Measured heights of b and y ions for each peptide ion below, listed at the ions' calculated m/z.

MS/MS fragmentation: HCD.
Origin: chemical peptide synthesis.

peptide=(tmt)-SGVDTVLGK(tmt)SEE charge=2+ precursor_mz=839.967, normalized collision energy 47
317.2022|200 <b1>; 374.2237|320 <b2>; 473.2921|170 <b3>; 588.3190|999 <b4>; 658.4030|10 <b9^2>; 689.3668|400 <b5>; 721.3929|50 <y4>; 778.4144|120 <y5>
788.4351|170 <b6>; 891.4985|70 <y6>; 901.5192|50 <b7>; 958.5406|30 <b8>; 990.5669|10 <y7>; 1091.6146|20 <y8>

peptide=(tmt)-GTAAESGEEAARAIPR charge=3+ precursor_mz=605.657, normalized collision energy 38
175.1190|919 <y1>; 272.1717|609 <y2>; 287.1917|220 <b1>; 342.2192|90 <y6^2>; 377.7378|869 <y7^2>; 385.2558|190 <y3>; 388.2393|190 <b2>; 442.2591|909 <y8^2>
456.2929|559 <y4>; 459.2765|519 <b3>; 530.3136|939 <b4>; 535.2911|110 <y10^2>; 578.8071|999 <y11^2>; 643.3284|90 <y12^2>; 659.3562|869 <b5>; 678.8469|230 <y13^2>
680.3387|480 <b12^2>; 714.3655|210 <y14^2>; 715.8573|599 <b13^2>; 746.3882|270 <b6>; 764.8893|280 <y15^2>; 772.3993|819 <b14^2>; 803.4097|480 <b7>; 820.9257|440 <b15^2>
932.4523|440 <b8>; 1061.4949|170 <b9>

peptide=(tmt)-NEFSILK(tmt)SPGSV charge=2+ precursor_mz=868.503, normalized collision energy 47
118.0863|20 <y1>; 205.1183|50 <y2>; 262.1397|20 <y3>; 344.2131|659 <b1>; 359.1925|110 <y4>; 473.2557|919 <b2>; 620.3242|649 <b3>; 645.8947|70 <b7^2>
707.3562|999 <b4>; 803.4824|60 <y6>; 820.4402|350 <b5>; 916.5665|30 <y7>; 933.5243|170 <b6>

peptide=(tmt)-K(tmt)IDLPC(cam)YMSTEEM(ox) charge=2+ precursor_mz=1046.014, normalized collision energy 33
166.0532|250 <y1>; 295.0958|170 <y2>; 424.1384|30 <y3>; 525.1861|50 <y4>; 587.4281|230 <b1>; 593.3569|519 <b6^2>; 612.2181|50 <y5>; 674.8886|639 <b7^2>
700.5121|130 <b2>; 740.4088|490 <b8^2>; 743.2586|30 <y6>; 783.9249|260 <b9^2>; 815.5391|999 <b3>; 834.4487|100 <b10^2>; 898.9700|210 <b11^2>; 906.3220|10 <y7>
928.6232|500 <b4>; 963.4913|190 <b12^2>; 1025.6759|20 <b5>; 1163.4054|40 <y9>; 1185.7065|100 <b6>; 1276.4894|10 <y10>; 1348.7699|120 <b7>; 1479.8104|100 <b8>
1566.8424|40 <b9>

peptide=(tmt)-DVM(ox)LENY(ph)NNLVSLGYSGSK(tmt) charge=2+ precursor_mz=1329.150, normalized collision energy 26
345.1971|400 <b1>; 376.2757|280 <y1>; 444.2656|250 <b2>; 463.3078|130 <y2>; 520.3292|240 <y3>; 591.3010|200 <b3>; 607.3613|350 <y4>; 704.3850|240 <b4>
770.4246|160 <y5>; 827.4460|849 <y6>; 833.4276|300 <b5>; 940.5301|220 <y7>; 947.4705|150 <b6>; 1027.5621|999 <y8>; 1126.6306|240 <y9>; 1190.5002|80 <b7>
1239.7146|140 <y10>; 1353.7576|100 <y11>; 1418.5861|110 <b9>; 1531.6702|100 <b10>; 1630.7385|270 <b11>; 1824.8730|100 <y14>; 1830.8546|70 <b13>

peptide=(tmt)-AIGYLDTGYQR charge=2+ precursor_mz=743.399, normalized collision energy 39
175.1190|470 <y1>; 301.2073|699 <b1>; 303.1775|50 <y2>; 414.2914|240 <b2>; 471.3128|190 <b3>; 523.2623|80 <y4>; 624.3100|999 <y5>; 634.3762|320 <b4>
739.3369|50 <y6>; 747.4603|120 <b5>; 852.4210|50 <y7>; 862.4872|450 <b6>; 963.5349|70 <b7>; 1020.5563|140 <b8>; 1072.5059|150 <y9>; 1185.5898|110 <y10>

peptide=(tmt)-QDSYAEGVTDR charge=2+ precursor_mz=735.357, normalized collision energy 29
175.1190|999 <y1>; 290.1459|40 <y2>; 358.2288|250 <b1>; 391.1936|70 <y3>; 473.2557|799 <b2>; 490.2620|20 <y4>; 547.2834|430 <y5>; 676.3260|40 <y6>
723.3511|100 <b4>; 747.3632|80 <y7>; 794.3882|110 <b5>; 910.4265|40 <y8>; 923.4308|300 <b6>; 980.4523|80 <b7>; 997.4585|370 <y9>; 1079.5206|100 <b8>
1112.4855|100 <y10>; 1180.5684|40 <b9>; 1295.5953|250 <b10>

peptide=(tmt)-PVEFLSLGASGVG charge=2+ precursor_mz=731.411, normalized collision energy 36
175.1077|140 <y2>; 426.2914|160 <b2>; 555.3340|420 <b3>; 702.4024|729 <b4>; 815.4865|739 <b5>; 902.5185|999 <b6>; 1015.6025|130 <b7>; 1072.6240|370 <b8>
1143.6611|120 <b9>; 1230.6931|80 <b10>; 1287.7146|80 <b11>

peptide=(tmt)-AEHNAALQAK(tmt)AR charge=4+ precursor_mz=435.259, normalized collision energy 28
175.1190|589 <y1>; 246.1561|30 <y2>; 284.1581|500 <b3^2>; 301.2073|90 <b1>; 302.2106|40 <y3^2>; 305.8694|10 <y6^3>; 337.7292|110 <y4^2>; 341.1795|819 <b4^2>
376.6981|420 <b5^2>; 401.7585|320 <y5^2>; 412.2166|160 <b6^2>; 430.2499|849 <b2>; 436.9281|40 <y10^3>; 458.3005|649 <y6^2>; 468.7587|40 <b7^2>; 493.8191|999 <y7^2>
498.2927|20 <b10^3>; 529.3376|859 <y8^2>; 532.7880|30 <b8^2>; 567.3088|340 <b3>; 568.3065|120 <b9^2>; 586.3591|699 <y9^2>; 681.3517|30 <b4>; 802.5096|30 <y5>

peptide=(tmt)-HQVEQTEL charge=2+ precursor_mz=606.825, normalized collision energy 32
132.1019|55 <y1>; 261.1445|55 <y2>; 362.2030|500 <b4^2>; 367.2291|208 <b1>; 426.2323|999 <b5^2>; 476.7561|472 <b6^2>; 490.2508|42 <y4>; 495.2877|389 <b2>
541.2774|278 <b7^2>; 594.3561|597 <b3>; 723.3987|736 <b4>; 851.4573|458 <b5>; 952.5049|153 <b6>; 1081.5476|55 <b7>

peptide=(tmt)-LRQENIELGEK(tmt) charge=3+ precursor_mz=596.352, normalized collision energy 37
250.1813|50 <b2^2>; 314.2106|30 <b3^2>; 338.2156|10 <y4^2>; 343.2543|50 <b1>; 376.2757|350 <y1>; 378.7319|220 <b4^2>; 435.7534|500 <b5^2>; 492.2954|200 <b6^2>
499.3554|40 <b2>; 505.3183|170 <y2>; 556.8167|929 <b7^2>; 562.3398|999 <y3>; 613.3588|170 <b8^2>; 627.4139|10 <b3>; 641.8694|100 <b9^2>; 675.4238|609 <y4>
706.3907|90 <b10^2>; 722.9015|30 <y10^2>; 756.4565|60 <b4>; 804.4664|320 <y5>; 870.4995|180 <b5>; 917.5505|60 <y6>; 983.5836|50 <b6>; 1031.5934|60 <y7>
1112.6261|220 <b7>; 1160.6360|20 <y8>; 1225.7102|30 <b8>; 1282.7317|40 <b9>; 1288.6946|20 <y9>; 1411.7743|40 <b10>

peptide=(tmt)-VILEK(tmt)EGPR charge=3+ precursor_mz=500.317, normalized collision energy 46
175.1190|699 <y1>; 272.1717|220 <y2>; 329.1932|999 <y3>; 329.2386|969 <b1>; 408.2505|120 <y5^2>; 442.3227|869 <b2>; 458.2358|120 <y4>; 521.3572|180 <b5^2>
529.3138|100 <y7^2>; 555.4067|400 <b3>; 585.8785|230 <b6^2>; 614.3893|70 <b7^2>; 662.9156|60 <b8^2>; 684.4493|300 <b4>; 815.4937|100 <y5>; 1057.6204|80 <y7>